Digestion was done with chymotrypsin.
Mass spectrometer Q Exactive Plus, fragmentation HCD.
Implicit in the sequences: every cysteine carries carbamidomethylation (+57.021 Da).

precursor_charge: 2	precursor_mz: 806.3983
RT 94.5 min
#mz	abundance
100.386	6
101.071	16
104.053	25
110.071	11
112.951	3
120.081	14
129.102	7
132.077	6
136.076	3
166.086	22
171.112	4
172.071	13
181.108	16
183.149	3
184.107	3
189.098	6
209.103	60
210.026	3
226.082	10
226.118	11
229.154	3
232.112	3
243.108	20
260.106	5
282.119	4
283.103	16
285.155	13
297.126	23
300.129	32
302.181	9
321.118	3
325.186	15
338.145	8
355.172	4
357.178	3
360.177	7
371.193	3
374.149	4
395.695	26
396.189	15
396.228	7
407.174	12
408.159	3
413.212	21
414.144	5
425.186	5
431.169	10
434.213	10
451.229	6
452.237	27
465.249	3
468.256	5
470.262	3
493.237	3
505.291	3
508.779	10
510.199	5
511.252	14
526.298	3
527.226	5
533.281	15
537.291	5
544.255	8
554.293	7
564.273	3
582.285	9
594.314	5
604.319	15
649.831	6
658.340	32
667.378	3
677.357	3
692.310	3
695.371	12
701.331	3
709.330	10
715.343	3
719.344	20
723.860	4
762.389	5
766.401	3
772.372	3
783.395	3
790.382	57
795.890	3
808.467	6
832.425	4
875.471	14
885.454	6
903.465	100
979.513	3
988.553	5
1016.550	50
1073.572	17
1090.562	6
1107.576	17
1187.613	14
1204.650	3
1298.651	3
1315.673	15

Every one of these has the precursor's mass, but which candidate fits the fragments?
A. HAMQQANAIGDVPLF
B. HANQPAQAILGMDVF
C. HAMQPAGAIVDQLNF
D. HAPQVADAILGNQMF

HAPQVADAILGNQMF, option D.

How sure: 99%
Marked peaks: 166.086 y1, 297.126 y2, 425.186 y3, 709.330 y6, 209.103 b2, 434.213 b4, 533.281 b5, 604.319 b6, 719.344 b7, 360.177 b7²⁺, 790.382 b8, 395.695 b8²⁺, 903.465 b9, 452.237 b9²⁺, 1016.550 b10, 508.779 b10²⁺, 1073.572 b11, 537.291 b11²⁺, 1187.613 b12, 594.314 b12²⁺, 1315.673 b13, 658.340 b13²⁺, 723.860 b14²⁺, 407.174 y3-H2O, 408.159 y3-NH3, 692.310 y6-NH3, 701.331 b7-H2O, 772.372 b8-H2O, 885.454 b9-H2O, 1298.651 b13-NH3, 649.831 b13-NH3²⁺, 715.343 b14-NH3²⁺, 181.108 a2, 505.291 a5, 762.389 a8, 875.471 a9, 988.553 a10, 171.112 int(VA), 172.071 int(GN), 226.118 int(PQ), 232.112 int(QM-CO), 243.108 int(NQ), 260.106 int(QM), 285.155 int(LGN), 300.129 int(GNQ), 325.186 int(PQV), 357.178 int(VADA), 371.193 int(ADAI), 374.149 int(NQM), 413.212 int(LGNQ), 431.169 int(GNQM), 511.252 int(PQVAD), 582.285 int(PQVADA), 101.071 immonium Q, 104.053 immonium M, 110.071 immonium H, 120.081 immonium F